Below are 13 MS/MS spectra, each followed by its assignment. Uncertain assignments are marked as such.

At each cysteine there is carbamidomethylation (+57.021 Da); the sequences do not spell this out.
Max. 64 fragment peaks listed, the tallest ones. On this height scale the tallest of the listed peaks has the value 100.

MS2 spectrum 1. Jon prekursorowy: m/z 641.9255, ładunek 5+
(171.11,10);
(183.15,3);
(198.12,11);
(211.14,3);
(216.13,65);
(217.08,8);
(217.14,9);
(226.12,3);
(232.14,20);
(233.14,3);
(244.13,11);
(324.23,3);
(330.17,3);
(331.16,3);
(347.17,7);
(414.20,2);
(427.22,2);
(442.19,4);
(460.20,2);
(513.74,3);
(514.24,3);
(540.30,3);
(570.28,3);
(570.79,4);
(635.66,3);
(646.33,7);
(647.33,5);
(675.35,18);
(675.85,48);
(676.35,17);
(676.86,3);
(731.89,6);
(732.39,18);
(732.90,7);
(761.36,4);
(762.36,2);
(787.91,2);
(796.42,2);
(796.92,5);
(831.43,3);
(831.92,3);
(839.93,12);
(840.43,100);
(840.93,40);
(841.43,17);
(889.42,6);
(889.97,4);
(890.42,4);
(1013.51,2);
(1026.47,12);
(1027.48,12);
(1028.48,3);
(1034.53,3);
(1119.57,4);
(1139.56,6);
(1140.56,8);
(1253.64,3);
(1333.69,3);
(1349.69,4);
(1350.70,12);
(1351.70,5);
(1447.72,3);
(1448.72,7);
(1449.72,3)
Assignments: none made
Peptide call: none found

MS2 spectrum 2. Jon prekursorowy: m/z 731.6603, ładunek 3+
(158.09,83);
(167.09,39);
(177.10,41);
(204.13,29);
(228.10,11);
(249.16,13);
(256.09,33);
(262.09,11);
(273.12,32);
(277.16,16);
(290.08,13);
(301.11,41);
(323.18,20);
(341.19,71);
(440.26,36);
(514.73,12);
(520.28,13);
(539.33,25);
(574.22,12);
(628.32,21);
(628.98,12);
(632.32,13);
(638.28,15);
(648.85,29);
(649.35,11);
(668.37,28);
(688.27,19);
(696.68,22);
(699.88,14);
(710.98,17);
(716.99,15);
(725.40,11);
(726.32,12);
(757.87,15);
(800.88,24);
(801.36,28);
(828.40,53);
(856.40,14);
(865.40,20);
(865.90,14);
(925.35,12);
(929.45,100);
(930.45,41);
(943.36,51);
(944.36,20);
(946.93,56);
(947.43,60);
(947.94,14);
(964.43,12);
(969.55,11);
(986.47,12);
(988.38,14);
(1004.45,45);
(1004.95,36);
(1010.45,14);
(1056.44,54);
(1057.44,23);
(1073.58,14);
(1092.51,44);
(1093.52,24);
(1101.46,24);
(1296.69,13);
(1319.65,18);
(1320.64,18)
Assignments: b11-H2O(2+) (688.27); y12(2+) (710.98); b7-H2O (856.40); y15-H3PO4(2+) (865.90); y8 (929.45); y8 isotope (930.45); y16-H3PO4(2+) (947.43); b8 (988.38); y17-H3PO4(2+) (1004.45); y11 (1319.65); y11 isotope (1320.64)
Peptide call: SNYKS[+79.9663]LTNEFETLNNNPK
Probability: 65%
Other candidates: SNY[+79.9663]KSLTNEFETLNNNPK, probability 15%; S[+79.9663]NYKSLTNEFETLNNNPK, probability 10%
Positional isomers that this scan does not fully resolve.

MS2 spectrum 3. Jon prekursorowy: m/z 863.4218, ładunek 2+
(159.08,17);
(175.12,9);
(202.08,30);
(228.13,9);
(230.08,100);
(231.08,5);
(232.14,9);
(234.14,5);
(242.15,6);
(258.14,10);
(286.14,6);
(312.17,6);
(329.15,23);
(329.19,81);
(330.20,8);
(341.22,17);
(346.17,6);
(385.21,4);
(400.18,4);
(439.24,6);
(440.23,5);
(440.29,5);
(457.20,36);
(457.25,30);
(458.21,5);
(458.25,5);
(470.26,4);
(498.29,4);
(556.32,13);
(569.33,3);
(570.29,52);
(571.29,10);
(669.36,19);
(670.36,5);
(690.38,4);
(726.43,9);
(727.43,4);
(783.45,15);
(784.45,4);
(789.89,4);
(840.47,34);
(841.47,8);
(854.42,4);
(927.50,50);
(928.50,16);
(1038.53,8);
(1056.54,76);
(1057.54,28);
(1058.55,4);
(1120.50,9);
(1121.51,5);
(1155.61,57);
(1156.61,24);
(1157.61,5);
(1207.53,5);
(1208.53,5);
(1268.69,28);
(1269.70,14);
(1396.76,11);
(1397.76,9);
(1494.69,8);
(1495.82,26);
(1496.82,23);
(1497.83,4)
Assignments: none made
Peptide call: unassigned

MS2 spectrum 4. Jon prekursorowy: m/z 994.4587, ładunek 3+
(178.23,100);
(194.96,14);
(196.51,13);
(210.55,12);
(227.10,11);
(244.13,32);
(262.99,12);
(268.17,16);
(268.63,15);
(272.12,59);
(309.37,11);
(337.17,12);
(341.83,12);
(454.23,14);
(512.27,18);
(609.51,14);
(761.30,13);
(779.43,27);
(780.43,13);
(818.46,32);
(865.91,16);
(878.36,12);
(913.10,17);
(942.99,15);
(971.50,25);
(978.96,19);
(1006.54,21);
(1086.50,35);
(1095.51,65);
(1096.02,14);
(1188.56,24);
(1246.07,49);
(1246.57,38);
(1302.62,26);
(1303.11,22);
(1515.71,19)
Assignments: none made
Peptide call: no confident match

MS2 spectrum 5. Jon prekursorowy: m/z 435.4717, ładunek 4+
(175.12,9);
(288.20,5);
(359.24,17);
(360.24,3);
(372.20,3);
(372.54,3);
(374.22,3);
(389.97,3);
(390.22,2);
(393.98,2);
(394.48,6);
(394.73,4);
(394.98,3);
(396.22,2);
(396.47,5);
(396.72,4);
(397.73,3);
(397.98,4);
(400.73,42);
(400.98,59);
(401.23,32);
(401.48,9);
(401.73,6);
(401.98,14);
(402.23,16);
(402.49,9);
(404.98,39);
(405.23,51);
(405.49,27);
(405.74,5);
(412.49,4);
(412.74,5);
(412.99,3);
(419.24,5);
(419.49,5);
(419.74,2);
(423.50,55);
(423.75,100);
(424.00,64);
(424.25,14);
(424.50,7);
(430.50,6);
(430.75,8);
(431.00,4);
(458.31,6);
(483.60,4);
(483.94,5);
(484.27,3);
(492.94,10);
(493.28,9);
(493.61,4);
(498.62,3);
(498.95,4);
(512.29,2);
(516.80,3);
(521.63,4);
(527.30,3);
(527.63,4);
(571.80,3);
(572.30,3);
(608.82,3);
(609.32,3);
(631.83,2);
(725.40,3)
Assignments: none made
Peptide call: no confident match

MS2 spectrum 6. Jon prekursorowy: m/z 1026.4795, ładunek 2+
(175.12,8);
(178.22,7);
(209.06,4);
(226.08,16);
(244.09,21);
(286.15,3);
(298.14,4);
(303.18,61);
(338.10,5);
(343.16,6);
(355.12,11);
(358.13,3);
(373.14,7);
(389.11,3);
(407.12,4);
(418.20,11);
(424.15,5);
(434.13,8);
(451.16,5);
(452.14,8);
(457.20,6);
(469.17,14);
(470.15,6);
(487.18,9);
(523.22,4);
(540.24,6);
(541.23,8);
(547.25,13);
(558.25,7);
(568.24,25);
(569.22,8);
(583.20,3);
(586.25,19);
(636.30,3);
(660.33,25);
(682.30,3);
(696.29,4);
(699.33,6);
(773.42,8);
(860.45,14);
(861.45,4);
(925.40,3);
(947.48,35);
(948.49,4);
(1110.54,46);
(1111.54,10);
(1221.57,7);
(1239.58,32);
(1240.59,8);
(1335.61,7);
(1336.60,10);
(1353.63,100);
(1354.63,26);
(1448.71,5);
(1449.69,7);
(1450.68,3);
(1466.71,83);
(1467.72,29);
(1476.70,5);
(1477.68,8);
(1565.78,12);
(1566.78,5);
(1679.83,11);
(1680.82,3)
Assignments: none made
Peptide call: no reliable match

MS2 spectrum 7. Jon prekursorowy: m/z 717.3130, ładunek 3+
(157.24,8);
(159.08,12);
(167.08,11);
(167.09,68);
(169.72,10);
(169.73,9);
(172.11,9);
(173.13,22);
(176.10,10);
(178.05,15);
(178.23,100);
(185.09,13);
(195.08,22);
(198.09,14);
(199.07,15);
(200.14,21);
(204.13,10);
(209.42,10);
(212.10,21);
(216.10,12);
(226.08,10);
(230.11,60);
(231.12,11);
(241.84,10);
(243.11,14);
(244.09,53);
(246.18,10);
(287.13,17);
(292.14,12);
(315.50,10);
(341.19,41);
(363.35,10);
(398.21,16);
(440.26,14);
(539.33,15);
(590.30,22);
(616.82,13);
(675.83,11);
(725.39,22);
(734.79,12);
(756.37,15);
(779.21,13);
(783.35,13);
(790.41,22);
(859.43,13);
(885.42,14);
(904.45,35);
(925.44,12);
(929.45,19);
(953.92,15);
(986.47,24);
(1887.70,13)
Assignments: none made
Peptide call: no reliable match

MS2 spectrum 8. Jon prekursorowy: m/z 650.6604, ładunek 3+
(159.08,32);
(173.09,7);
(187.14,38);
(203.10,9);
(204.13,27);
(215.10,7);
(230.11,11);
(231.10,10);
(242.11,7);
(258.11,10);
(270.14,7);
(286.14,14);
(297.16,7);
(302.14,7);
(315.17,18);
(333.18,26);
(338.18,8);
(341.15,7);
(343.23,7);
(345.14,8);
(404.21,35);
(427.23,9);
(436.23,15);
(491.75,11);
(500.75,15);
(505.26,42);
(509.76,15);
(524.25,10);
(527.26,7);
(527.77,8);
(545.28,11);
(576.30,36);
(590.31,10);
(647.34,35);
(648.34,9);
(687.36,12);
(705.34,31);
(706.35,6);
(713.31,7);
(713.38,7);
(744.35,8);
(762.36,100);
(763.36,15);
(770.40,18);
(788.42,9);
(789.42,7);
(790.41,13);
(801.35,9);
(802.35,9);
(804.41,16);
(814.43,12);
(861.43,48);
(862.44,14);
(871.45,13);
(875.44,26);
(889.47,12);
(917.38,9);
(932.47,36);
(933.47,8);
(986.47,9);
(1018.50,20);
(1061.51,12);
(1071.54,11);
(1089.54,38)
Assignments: none made
Peptide call: unassigned

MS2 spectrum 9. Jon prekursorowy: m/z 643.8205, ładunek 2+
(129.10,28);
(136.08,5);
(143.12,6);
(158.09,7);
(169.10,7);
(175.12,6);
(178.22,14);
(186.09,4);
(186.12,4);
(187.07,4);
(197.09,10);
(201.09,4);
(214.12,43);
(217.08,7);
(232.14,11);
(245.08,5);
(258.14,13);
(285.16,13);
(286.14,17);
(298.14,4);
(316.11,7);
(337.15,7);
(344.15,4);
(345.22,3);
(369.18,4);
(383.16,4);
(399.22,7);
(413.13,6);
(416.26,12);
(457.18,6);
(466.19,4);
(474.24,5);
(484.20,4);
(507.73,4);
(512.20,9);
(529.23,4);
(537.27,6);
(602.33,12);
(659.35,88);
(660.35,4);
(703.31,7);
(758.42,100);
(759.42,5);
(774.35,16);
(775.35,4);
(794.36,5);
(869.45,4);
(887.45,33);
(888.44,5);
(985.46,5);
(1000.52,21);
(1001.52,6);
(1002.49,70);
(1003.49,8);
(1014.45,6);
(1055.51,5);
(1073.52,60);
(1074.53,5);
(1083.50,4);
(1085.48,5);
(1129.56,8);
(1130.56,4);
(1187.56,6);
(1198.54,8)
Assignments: y1-H2O (129.10); b2-H2O (169.10); b2 (187.07); b3-NH3 (285.16); b4-H2O (413.13); b5-H2O (512.20); y6-H3PO4 (659.35); y6-H3PO4 isotope (660.35); y7-H3PO4 (758.42); y7-H3PO4 isotope (759.42); y8-H3PO4 (887.45); y8-H3PO4 isotope (888.44); y8 (985.46); y9-H3PO4 (1002.49); y9-H3PO4 isotope (1003.49); y9-NH3 (1083.50); y10 (1187.56)
Peptide call: VSN[+0.9840]Q[+0.9840]VSIKTT[+79.9663]K
Probability: 40%
Other candidates: VSN[+0.9840]Q[+0.9840]VSIKT[+79.9663]TK, probability 25%; VSNQ[+0.9840]VSIKT[+79.9663]TK isolated at M+1, probability 15%; VSN[+0.9840]Q[+0.9840]VS[+79.9663]IKTTK, probability 10%

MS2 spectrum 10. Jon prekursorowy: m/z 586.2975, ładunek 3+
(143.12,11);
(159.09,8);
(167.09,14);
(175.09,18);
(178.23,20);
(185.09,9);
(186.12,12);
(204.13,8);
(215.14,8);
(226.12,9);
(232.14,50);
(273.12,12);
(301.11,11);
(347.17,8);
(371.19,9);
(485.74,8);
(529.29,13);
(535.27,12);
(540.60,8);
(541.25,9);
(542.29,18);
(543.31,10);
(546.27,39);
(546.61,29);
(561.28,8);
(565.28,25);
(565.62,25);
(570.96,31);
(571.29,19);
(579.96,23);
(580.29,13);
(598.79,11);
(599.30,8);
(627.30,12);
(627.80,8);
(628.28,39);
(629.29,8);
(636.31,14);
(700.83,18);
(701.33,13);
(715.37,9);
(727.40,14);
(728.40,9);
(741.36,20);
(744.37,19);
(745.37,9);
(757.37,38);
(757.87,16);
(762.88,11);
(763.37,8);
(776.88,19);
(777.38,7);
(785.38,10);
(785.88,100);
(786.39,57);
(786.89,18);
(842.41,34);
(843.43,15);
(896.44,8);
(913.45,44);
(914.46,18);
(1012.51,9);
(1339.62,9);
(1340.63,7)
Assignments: y3(2+) (186.12); a2 (215.14); b2-NH3 (226.12); y3 (371.19); b9(2+) (485.74); b10(2+) (542.29); y9(2+) (565.62); b5 (571.29); precursor-H2O(3+) (580.29); b6 (628.28); b6 isotope (629.29); y12(2+) (701.33); b7 (727.40); b7 isotope (728.40); y13(2+) (757.87)
Peptide call: Q[+0.9840]IISKGVNQLHS[+79.9663]HSK
Probability: 85%
Other candidates: Q[+0.9840]IISKGVNQLHSHS[+79.9663]K, probability 5%
Positional isomers that this scan does not fully resolve.
Chemical formula: C72H122N23O26P; Matched intensity: 19%; Order not shown by the fragments: Q1-I2, S4-K5, N8-Q9, H11-S12, H13-K15

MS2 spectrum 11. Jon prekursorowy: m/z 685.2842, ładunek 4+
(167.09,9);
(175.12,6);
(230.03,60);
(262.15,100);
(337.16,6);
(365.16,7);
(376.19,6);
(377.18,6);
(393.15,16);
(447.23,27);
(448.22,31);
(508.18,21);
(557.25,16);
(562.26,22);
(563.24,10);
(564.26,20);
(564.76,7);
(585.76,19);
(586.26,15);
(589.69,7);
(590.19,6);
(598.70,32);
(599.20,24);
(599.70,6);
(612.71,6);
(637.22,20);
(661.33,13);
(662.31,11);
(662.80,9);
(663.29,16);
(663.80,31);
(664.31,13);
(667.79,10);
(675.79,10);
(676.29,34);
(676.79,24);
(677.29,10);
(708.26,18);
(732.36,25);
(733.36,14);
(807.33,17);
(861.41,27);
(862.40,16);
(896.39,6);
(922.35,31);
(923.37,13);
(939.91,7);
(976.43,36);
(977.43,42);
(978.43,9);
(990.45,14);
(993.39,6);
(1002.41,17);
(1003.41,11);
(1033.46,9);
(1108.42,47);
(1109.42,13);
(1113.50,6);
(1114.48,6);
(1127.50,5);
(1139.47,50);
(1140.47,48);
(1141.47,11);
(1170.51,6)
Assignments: none made
Peptide call: not identified

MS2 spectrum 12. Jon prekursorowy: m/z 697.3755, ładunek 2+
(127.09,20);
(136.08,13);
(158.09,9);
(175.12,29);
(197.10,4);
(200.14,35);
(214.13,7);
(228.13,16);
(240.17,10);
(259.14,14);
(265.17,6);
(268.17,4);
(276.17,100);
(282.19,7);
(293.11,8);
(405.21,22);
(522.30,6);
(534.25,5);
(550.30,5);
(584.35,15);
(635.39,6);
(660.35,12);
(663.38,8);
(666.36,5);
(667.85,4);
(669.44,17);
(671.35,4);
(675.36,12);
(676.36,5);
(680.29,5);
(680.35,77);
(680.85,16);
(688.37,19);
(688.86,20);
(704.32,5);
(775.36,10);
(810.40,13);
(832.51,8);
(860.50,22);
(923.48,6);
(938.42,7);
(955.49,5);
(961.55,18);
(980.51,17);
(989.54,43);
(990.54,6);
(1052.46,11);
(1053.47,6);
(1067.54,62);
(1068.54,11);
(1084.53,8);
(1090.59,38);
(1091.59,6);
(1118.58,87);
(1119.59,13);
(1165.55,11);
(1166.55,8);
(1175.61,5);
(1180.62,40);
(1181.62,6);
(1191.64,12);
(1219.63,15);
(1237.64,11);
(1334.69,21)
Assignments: y1-NH3 (158.09); y1 (175.12); a2 (200.14); b2 (228.13); b5 (584.35); a6 (669.44); y5-NH3 (680.29); precursor-H2O(2+) (688.37); y6 (810.40); b8 (923.48); y7 (938.42); y8-H3PO4 (955.49); a10 (1191.64); b10 (1219.63)
Peptide call: NIIN[+0.9840]KLLIQ[+0.9840]S[+79.9663]R
Probability: 90%
Other candidates: nothing close
Chemical formula: C58H105N16O21P; Matched intensity: 19%; Order not shown by the fragments: N1-I2, I3-N4, Q9-S10

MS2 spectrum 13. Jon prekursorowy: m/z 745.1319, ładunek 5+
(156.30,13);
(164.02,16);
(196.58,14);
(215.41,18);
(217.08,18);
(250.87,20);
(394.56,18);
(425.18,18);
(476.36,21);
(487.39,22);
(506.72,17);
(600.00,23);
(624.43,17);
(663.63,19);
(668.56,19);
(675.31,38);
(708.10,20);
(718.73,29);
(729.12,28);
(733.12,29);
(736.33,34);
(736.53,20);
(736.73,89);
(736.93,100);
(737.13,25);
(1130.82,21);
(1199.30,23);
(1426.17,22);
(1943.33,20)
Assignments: none made
Peptide call: unidentified

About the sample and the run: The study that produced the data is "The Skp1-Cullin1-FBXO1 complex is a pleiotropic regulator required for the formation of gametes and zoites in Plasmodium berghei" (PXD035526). Material from Plasmodium berghei anka was analysed. Formaldehyde-fixed parasites lysed in RIPA, anti-HA magnetic bead immunoprecipitation, on-bead urea reduction/alkylation and trypsin digestion, C18 desalting; nanoLC-ESI-MS/MS DDA on Q Exactive Plus or Orbitrap Fusion Lumos, 90 min C18 gradient. Fragment masses are of low resolution, good to about 0.5 m/z.